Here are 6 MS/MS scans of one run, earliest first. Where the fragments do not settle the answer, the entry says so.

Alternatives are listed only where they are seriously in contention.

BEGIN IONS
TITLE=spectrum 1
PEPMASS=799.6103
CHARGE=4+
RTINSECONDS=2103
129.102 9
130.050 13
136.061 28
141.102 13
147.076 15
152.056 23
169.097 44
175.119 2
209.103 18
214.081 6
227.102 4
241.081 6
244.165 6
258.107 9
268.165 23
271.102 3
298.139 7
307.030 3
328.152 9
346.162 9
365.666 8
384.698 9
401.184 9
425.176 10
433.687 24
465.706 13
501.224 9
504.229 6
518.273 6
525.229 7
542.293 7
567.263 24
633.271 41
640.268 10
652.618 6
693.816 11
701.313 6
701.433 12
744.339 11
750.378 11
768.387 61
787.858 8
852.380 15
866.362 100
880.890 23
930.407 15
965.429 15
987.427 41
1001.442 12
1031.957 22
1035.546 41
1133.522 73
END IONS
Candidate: AHHSAEPAEAGKAETSEGSGSAPAVPEASAS(ph)PK (prob. 80%); or AHHSAEPAEAGKAETSEGSGSAPAVPEAS(ph)ASPK (prob. 15%)
The peaks do not settle the modification site.
Source protein: Methyl-CpG-binding protein 2 (MECP2, P51608)
Peak annotations, assuming the first: 244.165 (y2), 640.268 (y6), 866.362 (y8), 433.687 (y8++), 965.429 (y9), 1133.522 (y11), 567.263 (y11++), 209.103 (b2), 346.162 (b3), 504.229 (b5), 633.271 (b6), 365.666 (b7++), 401.184 (b8++), 930.407 (b9), 465.706 (b9++), 1001.442 (b10), 501.224 (b10++), 693.816 (b14++), 744.339 (b15++), 787.858 (b16++), 852.380 (b17++), 880.890 (b18++), 1031.957 (b22++), 129.102 (y1-H2O), 542.293 (y6-H3PO4), 768.387 (y8-H3PO4), 384.698 (y8-H3PO4++), 425.176 (y8-NH3++), 1035.546 (y11-H3PO4), 518.273 (y11-H3PO4++), 328.152 (b3-H2O), 987.427 (b21-H2O++), 141.102 (PA-CO internal), 169.097 (PA internal), 227.102 (EP internal), 258.107 (EAG internal), 268.165 (PAV internal), 298.139 (AEP internal)

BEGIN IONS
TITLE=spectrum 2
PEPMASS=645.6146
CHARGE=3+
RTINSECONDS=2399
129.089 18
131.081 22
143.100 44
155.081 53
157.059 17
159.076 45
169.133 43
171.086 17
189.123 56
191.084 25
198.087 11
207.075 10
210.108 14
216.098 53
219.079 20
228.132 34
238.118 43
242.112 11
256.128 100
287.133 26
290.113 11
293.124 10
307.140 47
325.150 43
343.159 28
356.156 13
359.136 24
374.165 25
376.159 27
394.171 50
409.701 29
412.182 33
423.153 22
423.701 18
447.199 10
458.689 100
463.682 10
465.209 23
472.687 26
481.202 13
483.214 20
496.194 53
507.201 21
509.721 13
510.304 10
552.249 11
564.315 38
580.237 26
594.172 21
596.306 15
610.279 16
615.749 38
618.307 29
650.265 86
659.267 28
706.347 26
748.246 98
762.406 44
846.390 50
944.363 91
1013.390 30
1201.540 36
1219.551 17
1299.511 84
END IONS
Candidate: SMAHS(ph)PGPVSQASPGTSSAV (prob. 95%)
Formula: C76H124N23O32PS; Intensity explained: 61%; Source protein: [F-actin]-monooxygenase MICAL1 (MICAL1, Q8TDZ2)
Peak annotations: 189.123 (y2), 618.307 (y7), 219.079 (b2), 290.113 (b3), 594.172 (b5), 748.246 (b7), 423.153 (b8++), 944.363 (b9), 472.687 (b9++), 580.237 (b11++), 615.749 (b12++), 659.267 (b13++), 496.194 (b5-H3PO4), 650.265 (b7-H3PO4), 374.165 (b8-H3PO4++), 846.390 (b9-H3PO4), 423.701 (b9-H3PO4++), 463.682 (b9-H2O++), 1013.390 (b10-H2O), 507.201 (b10-H2O++), 1219.551 (b13-H3PO4), 1299.511 (b13-H2O), 610.279 (b13-H3PO4++), 191.084 (a2), 131.081 (AS-CO internal), 155.081 (PG internal), 159.076 (AS internal), 198.087 (SQ-H2O internal), 216.098 (SQ internal), 238.118 (ASP-H2O internal), 242.112 (SPG internal), 256.128 (ASP internal), 287.133 (SQA internal), 343.159 (SPGT internal)

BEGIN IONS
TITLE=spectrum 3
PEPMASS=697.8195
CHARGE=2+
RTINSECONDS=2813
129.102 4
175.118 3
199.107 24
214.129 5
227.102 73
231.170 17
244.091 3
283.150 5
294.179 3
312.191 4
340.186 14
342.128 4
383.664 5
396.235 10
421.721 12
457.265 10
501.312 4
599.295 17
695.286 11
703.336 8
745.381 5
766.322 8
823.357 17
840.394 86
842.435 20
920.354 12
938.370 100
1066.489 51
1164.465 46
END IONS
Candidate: RGS(ph)LSNAGDPEIV (prob. 90%); or RGSLS(ph)NAGDPEIV (prob. 5%)
The peaks do not settle the modification site.
Formula: C54H92N17O24P; Intensity explained: 83%; Source protein: Nardilysin (NRDC, O43847)
Peak annotations, assuming the first: 231.170 (y2), 457.265 (y4), 214.129 (b2), 695.286 (b6), 766.322 (b7), 383.664 (b7++), 938.370 (b9), 1164.465 (b11), 283.150 (b3-H3PO4), 396.235 (b4-H3PO4), 840.394 (b9-H3PO4), 920.354 (b9-H2O), 1066.489 (b11-H3PO4), 199.107 (PE-CO internal), 227.102 (PE internal), 244.091 (AGD internal), 340.186 (PEI internal), 342.128 (DPE internal)

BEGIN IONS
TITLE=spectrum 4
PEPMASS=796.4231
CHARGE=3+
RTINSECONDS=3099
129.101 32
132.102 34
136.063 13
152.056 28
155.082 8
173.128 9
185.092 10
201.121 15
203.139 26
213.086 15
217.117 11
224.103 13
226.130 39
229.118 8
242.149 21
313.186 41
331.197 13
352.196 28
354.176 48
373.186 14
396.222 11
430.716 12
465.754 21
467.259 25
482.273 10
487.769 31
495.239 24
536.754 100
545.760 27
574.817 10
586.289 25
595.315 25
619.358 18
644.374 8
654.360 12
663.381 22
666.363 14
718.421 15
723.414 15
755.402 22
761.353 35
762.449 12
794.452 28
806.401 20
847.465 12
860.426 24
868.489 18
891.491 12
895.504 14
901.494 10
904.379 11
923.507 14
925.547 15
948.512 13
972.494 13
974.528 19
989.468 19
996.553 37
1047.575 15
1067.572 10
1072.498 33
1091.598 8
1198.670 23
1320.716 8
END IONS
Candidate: TS(ph)PKPAVVETVTTAKPQQIQAL (prob. 90%); or T(ph)SPKPAVVETVTTAKPQQIQAL (prob. 10%)
The peaks do not settle the modification site.
Formula: C102H176N27O36P; Intensity explained: 50%; Source protein: Methionine--tRNA ligase, cytoplasmic (MARS1, P56192)
Peak annotations, assuming the first: 132.102 (y1), 203.139 (y2), 331.197 (y3), 925.547 (y8), 1198.670 (y11), 761.353 (b7), 860.426 (b8), 430.716 (b8++), 989.468 (b9), 495.239 (b9++), 545.760 (b10++), 972.494 (b18++), 313.186 (y3-H2O), 396.222 (b4-H3PO4), 663.381 (b7-H3PO4), 762.449 (b8-H3PO4), 891.491 (b9-H3PO4), 1072.498 (b10-H2O), 536.754 (b10-H2O++), 1091.598 (b11-H3PO4), 586.289 (b11-H2O++), 923.507 (b18-H3PO4++), 354.176 (PQQ internal), 467.259 (PQQI internal), 482.273 (KPQQ internal), 595.315 (PQQIQ internal)

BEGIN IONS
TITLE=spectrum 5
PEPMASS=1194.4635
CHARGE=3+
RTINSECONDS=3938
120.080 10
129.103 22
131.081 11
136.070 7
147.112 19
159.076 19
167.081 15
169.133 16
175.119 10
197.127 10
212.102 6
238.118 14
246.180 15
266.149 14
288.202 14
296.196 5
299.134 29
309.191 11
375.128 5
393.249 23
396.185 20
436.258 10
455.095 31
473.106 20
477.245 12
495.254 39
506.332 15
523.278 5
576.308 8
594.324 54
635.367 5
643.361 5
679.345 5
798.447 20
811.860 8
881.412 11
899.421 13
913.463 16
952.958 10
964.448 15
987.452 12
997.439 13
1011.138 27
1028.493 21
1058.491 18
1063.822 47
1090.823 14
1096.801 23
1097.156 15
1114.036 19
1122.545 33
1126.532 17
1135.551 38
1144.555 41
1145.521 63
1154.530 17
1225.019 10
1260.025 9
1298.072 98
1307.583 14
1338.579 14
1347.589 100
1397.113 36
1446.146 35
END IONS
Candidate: SAAS(ph)PVVSSMPERASES(ph)S(ph)S(ph)EEKDDYEIFVK (prob. 10%); or SAAS(ph)PVVSSMPERAS(ph)ES(ph)S(ph)SEEKDDYEIFVK (prob. 10%); or SAAS(ph)PVVSSMPERAS(ph)ESS(ph)S(ph)EEKDDYEIFVK (prob. 10%); or SAAS(ph)PVVSSMPERAS(ph)ES(ph)SS(ph)EEKDDYEIFVK (prob. 10%)
The peaks do not settle the modification site.
Peak annotations, assuming the first: 147.112 (y1), 246.180 (y2), 393.249 (y3), 197.127 (y3++), 506.332 (y4), 913.463 (y7), 1028.493 (y8), 159.076 (b2), 129.103 (y1-H2O), 212.102 (b3-H2O), 299.134 (b4-H3PO4), 396.185 (b5-H3PO4), 495.254 (b6-H3PO4), 594.324 (b7-H3PO4), 899.421 (b10-H3PO4), 131.081 (a2), 296.196 (PVV internal), 120.080 (imm(F))

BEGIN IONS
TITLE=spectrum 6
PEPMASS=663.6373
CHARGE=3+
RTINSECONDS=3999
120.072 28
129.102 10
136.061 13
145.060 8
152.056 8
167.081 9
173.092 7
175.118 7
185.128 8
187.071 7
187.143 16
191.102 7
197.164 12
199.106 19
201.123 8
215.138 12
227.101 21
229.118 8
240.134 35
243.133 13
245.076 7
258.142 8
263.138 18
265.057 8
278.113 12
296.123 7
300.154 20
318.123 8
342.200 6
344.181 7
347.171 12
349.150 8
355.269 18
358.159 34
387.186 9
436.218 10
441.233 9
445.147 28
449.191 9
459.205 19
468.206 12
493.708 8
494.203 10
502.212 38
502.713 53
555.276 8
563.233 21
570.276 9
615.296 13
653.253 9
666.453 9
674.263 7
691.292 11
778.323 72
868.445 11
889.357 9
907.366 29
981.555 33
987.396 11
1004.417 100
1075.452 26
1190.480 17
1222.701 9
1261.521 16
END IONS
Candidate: (carb)-TLEDILADAPESQNNC(cam)R (prob. 90%)
Formula: C79H129N25O33S; Intensity explained: 65%; Source protein: Stimulator of interferon genes protein (STING1, Q86WV6)
Peak annotations: 175.118 (y1), 449.191 (y3), 563.233 (y4), 691.292 (y5), 778.323 (y6), 907.366 (y7), 1004.417 (y8), 502.713 (y8++), 1075.452 (y9), 1190.480 (y10), 1261.521 (y11), 145.060 (b1), 258.142 (b2), 387.186 (b3), 502.212 (b4), 615.296 (b5), 318.123 (y2-NH3), 674.263 (y5-NH3), 889.357 (y7-H2O), 987.396 (y8-NH3), 493.708 (y8-H2O++), 494.203 (y8-NH3++), 240.134 (b2-H2O), 185.128 (LA internal), 187.071 (AD internal), 199.106 (PE-CO internal), 201.123 (DI-CO internal), 215.138 (LE-CO internal), 227.101 (PE internal), 229.118 (DI internal), 243.133 (LE internal), 245.076 (ED internal), 300.154 (LAD internal), 342.200 (DIL internal), 358.159 (LED internal)

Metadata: Sample: Homo sapiens. Sample details: material: cancer cell line. Enzymatic digestion was performed using trypsin. Instrument: Q Exactive Plus.